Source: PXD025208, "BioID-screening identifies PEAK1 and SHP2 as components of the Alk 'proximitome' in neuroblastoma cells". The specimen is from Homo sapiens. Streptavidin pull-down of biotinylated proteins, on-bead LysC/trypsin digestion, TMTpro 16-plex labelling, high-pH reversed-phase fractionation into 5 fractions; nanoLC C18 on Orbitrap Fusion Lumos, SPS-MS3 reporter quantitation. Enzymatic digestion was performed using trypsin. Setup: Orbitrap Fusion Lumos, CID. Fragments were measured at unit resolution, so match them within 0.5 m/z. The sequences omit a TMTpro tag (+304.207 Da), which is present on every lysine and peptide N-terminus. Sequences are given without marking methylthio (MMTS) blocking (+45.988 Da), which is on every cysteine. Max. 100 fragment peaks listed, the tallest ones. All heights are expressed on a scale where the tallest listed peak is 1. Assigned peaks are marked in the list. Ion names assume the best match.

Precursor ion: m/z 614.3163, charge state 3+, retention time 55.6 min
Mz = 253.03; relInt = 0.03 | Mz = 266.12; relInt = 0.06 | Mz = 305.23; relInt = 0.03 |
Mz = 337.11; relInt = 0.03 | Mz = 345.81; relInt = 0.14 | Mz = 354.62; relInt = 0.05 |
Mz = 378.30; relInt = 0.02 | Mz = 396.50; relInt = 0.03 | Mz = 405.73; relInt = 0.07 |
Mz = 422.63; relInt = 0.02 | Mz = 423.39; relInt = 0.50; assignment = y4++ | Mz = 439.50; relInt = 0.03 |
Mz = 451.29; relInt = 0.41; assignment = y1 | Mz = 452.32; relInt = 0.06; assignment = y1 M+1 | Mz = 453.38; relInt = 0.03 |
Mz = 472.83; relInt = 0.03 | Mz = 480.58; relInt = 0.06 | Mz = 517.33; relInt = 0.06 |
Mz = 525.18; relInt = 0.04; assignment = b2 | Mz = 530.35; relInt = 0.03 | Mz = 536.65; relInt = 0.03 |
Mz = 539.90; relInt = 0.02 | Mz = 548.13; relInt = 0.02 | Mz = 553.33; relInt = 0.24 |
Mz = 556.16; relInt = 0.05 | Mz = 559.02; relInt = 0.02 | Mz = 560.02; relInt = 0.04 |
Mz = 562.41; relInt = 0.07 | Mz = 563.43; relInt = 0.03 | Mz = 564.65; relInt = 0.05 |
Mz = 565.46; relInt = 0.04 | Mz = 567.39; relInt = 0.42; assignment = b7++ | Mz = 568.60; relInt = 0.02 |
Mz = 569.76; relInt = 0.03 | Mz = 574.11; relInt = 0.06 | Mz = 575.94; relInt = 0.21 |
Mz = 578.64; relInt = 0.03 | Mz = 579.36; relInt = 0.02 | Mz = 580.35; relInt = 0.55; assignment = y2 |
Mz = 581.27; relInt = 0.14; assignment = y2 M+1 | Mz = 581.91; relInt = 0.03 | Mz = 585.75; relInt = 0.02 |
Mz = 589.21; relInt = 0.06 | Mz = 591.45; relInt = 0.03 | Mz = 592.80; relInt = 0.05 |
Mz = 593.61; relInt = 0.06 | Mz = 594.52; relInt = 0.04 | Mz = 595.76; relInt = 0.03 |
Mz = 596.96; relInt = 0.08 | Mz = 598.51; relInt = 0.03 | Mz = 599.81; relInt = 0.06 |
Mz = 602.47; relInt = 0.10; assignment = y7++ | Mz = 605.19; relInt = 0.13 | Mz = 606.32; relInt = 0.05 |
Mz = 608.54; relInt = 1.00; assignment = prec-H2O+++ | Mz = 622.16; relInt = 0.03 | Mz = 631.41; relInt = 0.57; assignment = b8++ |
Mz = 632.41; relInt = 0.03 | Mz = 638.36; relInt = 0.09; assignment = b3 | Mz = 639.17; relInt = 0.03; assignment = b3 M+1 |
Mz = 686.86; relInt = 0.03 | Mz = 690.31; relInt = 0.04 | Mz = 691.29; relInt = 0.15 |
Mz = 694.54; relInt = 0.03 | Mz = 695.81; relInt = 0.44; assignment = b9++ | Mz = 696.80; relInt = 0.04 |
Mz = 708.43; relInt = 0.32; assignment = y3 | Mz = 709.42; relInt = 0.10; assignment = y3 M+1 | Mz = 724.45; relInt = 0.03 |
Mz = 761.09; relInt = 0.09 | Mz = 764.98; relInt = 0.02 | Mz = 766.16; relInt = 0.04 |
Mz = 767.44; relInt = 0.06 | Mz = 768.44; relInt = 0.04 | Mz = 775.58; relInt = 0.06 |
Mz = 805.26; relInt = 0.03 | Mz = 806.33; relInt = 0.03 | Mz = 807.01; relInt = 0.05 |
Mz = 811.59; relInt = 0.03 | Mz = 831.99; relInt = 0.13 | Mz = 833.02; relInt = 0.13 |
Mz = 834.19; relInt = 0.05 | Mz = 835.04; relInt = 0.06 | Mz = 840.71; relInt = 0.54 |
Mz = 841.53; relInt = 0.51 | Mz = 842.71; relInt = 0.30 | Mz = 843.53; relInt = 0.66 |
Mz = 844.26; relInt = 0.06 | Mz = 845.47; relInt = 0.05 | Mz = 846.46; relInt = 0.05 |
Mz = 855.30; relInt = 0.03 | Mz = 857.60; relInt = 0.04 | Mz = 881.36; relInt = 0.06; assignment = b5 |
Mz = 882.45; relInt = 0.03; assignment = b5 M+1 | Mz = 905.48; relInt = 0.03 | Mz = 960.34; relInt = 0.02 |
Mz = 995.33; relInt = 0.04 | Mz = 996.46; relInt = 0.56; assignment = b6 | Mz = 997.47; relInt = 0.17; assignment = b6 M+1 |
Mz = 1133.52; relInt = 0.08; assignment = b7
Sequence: CALGWDHQEK
Estimated confidence: very strong, 99%
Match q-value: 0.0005
From protein: Src substrate cortactin (CTTN, Q14247)
Position in protein: 246-255
Taxon: Homo sapiens
Order not fixed by the main ion series: C1-A2, G4-W5